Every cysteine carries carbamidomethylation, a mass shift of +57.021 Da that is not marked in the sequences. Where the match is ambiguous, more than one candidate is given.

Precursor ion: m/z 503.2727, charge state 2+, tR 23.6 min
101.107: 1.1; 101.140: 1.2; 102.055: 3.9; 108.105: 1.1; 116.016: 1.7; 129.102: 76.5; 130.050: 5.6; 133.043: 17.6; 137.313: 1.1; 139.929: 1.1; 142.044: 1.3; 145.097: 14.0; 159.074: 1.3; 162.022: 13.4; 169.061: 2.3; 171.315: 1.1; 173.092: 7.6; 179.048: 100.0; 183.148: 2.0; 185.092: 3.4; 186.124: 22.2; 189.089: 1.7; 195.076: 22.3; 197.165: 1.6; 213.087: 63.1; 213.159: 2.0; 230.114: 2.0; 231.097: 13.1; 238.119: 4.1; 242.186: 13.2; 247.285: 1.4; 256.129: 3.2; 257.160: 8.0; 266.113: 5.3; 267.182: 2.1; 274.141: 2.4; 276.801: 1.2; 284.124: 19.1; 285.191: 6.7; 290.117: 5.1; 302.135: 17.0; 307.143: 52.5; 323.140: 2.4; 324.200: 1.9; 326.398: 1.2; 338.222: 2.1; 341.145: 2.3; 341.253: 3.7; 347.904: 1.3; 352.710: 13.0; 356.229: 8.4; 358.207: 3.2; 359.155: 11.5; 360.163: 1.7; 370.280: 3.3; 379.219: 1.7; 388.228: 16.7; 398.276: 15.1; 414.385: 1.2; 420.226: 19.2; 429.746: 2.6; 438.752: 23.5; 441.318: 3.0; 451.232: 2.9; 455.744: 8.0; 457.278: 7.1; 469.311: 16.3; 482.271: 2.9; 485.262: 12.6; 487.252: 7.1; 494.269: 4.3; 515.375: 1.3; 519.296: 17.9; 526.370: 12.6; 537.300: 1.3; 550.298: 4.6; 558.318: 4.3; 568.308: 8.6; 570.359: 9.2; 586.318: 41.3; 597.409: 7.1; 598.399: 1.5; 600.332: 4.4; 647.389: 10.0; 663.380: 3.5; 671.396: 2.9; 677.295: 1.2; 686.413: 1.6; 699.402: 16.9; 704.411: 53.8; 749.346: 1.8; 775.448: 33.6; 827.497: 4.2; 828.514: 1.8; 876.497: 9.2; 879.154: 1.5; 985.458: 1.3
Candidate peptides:
1) [Acetyl]-STAGKVIKC	firm
Mods: acetylation on the N-terminus
Molecular formula: C42H76N12O14S
Theoretical neutral mass: 1004.5325 Da
Share of listed intensity explained: 72%
Bond coverage: 8 of 8
Observed mass: 1004.531 Da
Order taken from the database: none
Annotation:
* 101.107 = immonium K
* 102.055 = a1+
* 130.050 = b1+
* 133.043 = immonium C(cam)
* 145.097 = internal-TA-CO
* 173.092 = internal-TA
* 179.048 = y1+
* 186.124 = internal-GK
* 213.087 = b2-H2O+
* 213.159 = internal-VI
* 230.114 = internal-TAG
* 231.097 = b2+
* 242.186 = internal-IK
* 257.160 = internal-AGK
* 274.141 = a3+
* 284.124 = b3-H2O+
* 285.191 = internal-GKV
* 290.117 = y2-NH3+
* 302.135 = b3+
* 307.143 = y2+
* 324.200 = y5++
* 341.145 = b4-H2O+
* 341.253 = internal-KVI
* 352.710 = y6++
* 356.229 = internal-AGKV
* 358.207 = internal-TAGK
* 359.155 = b4+
* 388.228 = y7++
* 398.276 = internal-GKVI
* 420.226 = y3+
* 429.746 = y8-H2O++
* 438.752 = y8++
* 487.252 = b5+
* 494.269 = parent-H2O++
* 519.296 = y4+
* 568.308 = b6-H2O+
* 586.318 = b6+
* 647.389 = y5+
* 699.402 = b7+
* 704.411 = y6+
* 775.448 = y7+
* 827.497 = b8+
* 876.497 = y8+

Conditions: Biological source: Homo sapiens. Fragment ions were generated by HCD.